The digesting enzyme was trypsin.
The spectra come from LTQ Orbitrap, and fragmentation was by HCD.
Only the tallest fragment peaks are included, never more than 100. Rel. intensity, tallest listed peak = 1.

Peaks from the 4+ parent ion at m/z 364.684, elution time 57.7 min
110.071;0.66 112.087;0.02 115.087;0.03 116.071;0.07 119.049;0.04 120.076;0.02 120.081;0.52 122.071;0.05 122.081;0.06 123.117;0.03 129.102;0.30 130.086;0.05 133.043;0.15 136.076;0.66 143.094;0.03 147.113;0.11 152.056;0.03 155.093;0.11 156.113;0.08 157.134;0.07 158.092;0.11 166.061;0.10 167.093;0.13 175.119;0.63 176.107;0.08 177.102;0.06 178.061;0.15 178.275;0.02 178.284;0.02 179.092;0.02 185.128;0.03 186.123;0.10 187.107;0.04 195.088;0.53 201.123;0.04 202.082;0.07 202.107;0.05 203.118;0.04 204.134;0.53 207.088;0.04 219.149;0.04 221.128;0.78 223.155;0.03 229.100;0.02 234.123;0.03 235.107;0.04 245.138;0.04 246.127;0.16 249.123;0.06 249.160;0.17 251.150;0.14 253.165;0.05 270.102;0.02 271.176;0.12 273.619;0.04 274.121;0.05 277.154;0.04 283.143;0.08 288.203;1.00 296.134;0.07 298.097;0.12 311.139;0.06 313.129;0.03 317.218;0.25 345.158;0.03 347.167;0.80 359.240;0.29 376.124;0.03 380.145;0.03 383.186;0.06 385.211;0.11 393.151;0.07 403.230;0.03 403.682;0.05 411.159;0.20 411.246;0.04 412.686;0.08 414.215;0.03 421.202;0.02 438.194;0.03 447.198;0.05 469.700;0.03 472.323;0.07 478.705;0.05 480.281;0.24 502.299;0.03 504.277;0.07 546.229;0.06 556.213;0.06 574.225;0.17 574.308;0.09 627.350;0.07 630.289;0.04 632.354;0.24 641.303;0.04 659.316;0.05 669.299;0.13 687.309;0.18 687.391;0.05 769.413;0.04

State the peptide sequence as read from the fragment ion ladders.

The neutral mass is 1454.707 Da for the 4+ precursor at m/z 364.684.

y series, C-terminal end first, starting from the mass of water plus a proton (19.018):
y1 175.119: +156.101 = R
y2 288.203: +113.084 = L/I
y3 359.240: +71.037 = A
y4 472.323: +113.083 = L/I
y5 632.354: +160.031 = C(+57.02)
y6 769.413: +137.059 = H
What is left from the last y ion to MH+: 686.30 = an unassigned stretch

Starting from a proton (1.007), the b series reads from the N-terminus:
b2 195.088: +194.081 = possibly G + H (order not shown)
b3 296.134: +101.046 = T
b4 411.159: +115.025 = D
b5 574.225: +163.066 = Y
b6 687.309: +113.084 = L/I

The steps fix <gap 194.081>TDYLHC[Carbamidomethyl]LALR, where a mass stands for residues that they leave open. I and L are not distinguished.

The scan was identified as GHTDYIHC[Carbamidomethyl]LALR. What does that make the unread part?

GH accounts for the 194.081 gap (calc. 194.080).
Whole peptide: calculated 1454.709 Da, measured 1454.707.

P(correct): 0.99
Fragment matches: {"288.203": "y2", "110.071": "H immonium", "136.076": "Y immonium", "175.119": "y1", "195.088": "b2", "359.240": "y3", "632.354": "y5", "411.159": "b4", "687.309": "b6", "574.225": "b5", "249.160": "YI-CO internal", "246.127": "C[Carbamidomethyl]L-CO internal", "133.043": "C(cam) immonium", "251.150": "IH internal", "167.093": "a2", "669.299": "b6-H2O", "271.176": "y2-NH3", "298.097": "HC[Carbamidomethyl] internal", "385.211": "y6^2+", "158.092": "y1-NH3", "412.686": "b7^2+", "393.151": "b4-H2O", "296.134": "b3", "157.134": "LA-CO internal", "472.323": "y4", "556.213": "b5-H2O", "546.229": "a5", "274.121": "C[Carbamidomethyl]L internal", "403.682": "b7-H2O^2+", "659.316": "a6", "277.154": "YI internal", "641.303": "b11^2+", "769.413": "y6", "414.215": "YIH internal", "380.145": "TDY internal", "185.128": "LA internal", "345.158": "C[Carbamidomethyl]LA internal", "223.155": "IH-CO internal", "270.102": "HC[Carbamidomethyl]-CO internal", "112.087": "R-NH3 immonium"}